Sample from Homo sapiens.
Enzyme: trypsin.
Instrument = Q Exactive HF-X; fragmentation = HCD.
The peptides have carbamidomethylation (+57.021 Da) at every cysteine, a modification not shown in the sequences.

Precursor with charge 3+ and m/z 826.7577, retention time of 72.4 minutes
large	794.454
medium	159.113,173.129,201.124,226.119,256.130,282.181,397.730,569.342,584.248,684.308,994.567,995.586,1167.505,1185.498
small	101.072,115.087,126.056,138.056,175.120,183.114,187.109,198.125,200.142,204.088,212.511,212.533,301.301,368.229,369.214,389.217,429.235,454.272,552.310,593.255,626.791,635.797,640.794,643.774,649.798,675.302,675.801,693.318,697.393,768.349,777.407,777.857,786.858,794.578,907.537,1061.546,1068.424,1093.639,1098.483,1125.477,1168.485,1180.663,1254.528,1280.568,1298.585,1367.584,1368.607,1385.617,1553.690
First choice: VTVETSDHDNSLSVSIPQPSPLR
Estimated confidence: 0.99
Other candidates: -
Mods: none; Molecular formula: C105H172N30O39; Calculated monoisotopic mass: 2477.2398 Da; Precursor mass error: +4.6 ppm; Precursor neutral mass: 2477.251 Da
Marked peaks: 101.072 (immonium Q); 159.113 (int SV-CO); 173.129 (a2); 175.120 (y1); 183.114 (b2-H2O); 187.109 (int SV); 198.125 (int PQ-CO); 201.124 (b2); 226.119 (int PQ); 282.181 (b3-H2O); 368.229 (y3-NH3); 389.217 (y7-NH3++); 397.730 (y7++); 429.235 (b4); 454.272 (y8++); 552.310 (y5-NH3); 569.342 (y5); 584.248 (b11-H2O++); 593.255 (b11++); 640.794 (b12-H2O++); 649.798 (b12++); 684.308 (b13-H2O++); 693.318 (b13++); 697.393 (y6); 777.857 (b15-NH3++); 794.454 (y7); 907.537 (y8); 994.567 (y9); 1093.639 (y10); 1098.483 (b10); 1167.505 (b11-H2O); 1168.485 (b11-NH3); 1180.663 (y11); 1185.498 (b11); 1280.568 (b12-H2O); 1298.585 (b12); 1368.607 (b13-NH3); 1385.617 (b13)